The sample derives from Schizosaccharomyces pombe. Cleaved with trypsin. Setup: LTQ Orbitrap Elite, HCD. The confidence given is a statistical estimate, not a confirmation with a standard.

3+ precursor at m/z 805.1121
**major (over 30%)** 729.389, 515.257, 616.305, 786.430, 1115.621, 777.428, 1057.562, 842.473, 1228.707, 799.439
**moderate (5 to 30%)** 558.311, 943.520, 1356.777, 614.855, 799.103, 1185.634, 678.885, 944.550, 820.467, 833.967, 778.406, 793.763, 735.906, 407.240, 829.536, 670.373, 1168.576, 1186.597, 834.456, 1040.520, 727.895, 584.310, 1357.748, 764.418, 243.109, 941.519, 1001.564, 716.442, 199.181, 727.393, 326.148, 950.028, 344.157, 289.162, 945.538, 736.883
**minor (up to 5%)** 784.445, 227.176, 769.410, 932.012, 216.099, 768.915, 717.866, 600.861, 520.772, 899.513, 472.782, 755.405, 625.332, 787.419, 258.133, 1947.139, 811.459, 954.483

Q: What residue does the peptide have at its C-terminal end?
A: Arginine [R].

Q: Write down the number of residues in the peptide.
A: 22 residues in total.

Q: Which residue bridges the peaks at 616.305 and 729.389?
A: Difference 113.084, in line with leucine or isoleucine (L/I) (residue mass 113.084).

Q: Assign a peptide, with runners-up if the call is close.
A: VGIHPVLLDGNIQNTILTPENR (high)

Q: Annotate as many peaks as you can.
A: y2 (289.162); y4 (515.257); y4^2 (258.133); y5 (616.305); y6 (729.389); y7 (842.473); y8 (943.520); y9 (1057.562); b4 (407.240); b7 (716.442); b8 (829.536); b9 (944.550); b9^2 (472.782); b11 (1115.621); b11^2 (558.311); b12 (1228.707); b12^2 (614.855); b13^2 (678.885); b14^2 (735.906); b15^2 (786.430); b17^2 (899.513); y9-17^2 (520.772); y10-18^2 (584.310); b13-17^2 (670.373); b14-17^2 (727.393); b15-18^2 (777.428); b16-18^2 (833.967); b16-17^2 (834.456); b18-17^2 (941.519); precursor-18^3 (799.103); precursor-17^3 (799.439); internal LL-28 (199.181); internal NT (216.099); internal LL (227.176); internal QN (243.109); internal QNT-18 (326.148); internal QNT (344.157); b14-17^2+i (727.895)